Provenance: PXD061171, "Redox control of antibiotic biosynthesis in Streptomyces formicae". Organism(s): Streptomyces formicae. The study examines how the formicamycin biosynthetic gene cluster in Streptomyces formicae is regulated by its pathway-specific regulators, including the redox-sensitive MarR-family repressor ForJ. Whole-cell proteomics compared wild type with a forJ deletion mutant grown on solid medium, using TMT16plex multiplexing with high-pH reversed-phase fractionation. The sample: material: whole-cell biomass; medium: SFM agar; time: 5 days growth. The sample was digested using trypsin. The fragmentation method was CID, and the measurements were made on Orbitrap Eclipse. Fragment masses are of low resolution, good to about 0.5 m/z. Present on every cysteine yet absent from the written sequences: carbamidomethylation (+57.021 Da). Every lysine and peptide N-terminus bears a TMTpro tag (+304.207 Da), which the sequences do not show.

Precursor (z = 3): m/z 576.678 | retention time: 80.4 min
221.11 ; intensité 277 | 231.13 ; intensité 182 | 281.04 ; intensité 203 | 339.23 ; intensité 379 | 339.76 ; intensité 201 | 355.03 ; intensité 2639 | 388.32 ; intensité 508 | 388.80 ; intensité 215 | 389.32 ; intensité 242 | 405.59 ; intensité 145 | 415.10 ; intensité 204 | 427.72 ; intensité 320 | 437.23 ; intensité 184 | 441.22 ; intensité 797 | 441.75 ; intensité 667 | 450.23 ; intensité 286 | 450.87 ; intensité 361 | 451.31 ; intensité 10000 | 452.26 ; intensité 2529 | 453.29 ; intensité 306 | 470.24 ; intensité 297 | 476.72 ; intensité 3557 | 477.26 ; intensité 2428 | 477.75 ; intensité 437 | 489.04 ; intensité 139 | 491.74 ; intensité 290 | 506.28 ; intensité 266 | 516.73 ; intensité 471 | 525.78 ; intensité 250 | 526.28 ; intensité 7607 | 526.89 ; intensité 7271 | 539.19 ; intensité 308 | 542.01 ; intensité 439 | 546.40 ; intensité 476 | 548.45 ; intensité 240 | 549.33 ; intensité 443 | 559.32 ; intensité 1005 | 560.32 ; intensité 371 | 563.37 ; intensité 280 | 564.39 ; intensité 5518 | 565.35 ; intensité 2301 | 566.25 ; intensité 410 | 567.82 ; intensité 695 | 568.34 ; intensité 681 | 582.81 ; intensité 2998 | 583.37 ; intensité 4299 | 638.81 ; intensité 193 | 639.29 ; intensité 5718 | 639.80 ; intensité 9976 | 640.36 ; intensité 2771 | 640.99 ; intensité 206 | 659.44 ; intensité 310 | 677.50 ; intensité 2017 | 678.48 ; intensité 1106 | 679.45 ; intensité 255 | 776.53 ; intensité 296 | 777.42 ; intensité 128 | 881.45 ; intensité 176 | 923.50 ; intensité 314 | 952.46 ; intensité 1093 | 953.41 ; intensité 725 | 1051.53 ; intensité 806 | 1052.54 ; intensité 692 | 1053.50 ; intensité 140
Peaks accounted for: 451.31 y(1) +K, 564.39 y(2) +L, 677.50 y(3) +I, 339.23 y(3)^2+, 776.53 y(4) +V, 388.80 y(4)^2+, 881.45 b(5), 441.22 b(5)^2+, 952.46 b(6) +A, 476.72 b(6)^2+, 1051.53 b(7) +V, 526.28 b(7)^2+, 582.81 b(8)^2+ +I, 639.80 b(9)^2+ +L, 546.40 y(2)-H2O, 659.44 y(3)-H2O, 549.33 b(2)-H2O, 565.35 y(2) M+1, 678.48 y(3) M+1, 777.42 y(4) M+1, 953.41 b(6) M+1
Possible peptides:
1) FDENAAVILK: 99%
Species: Streptomyces formicae
Order not shown by the fragments: F1-A5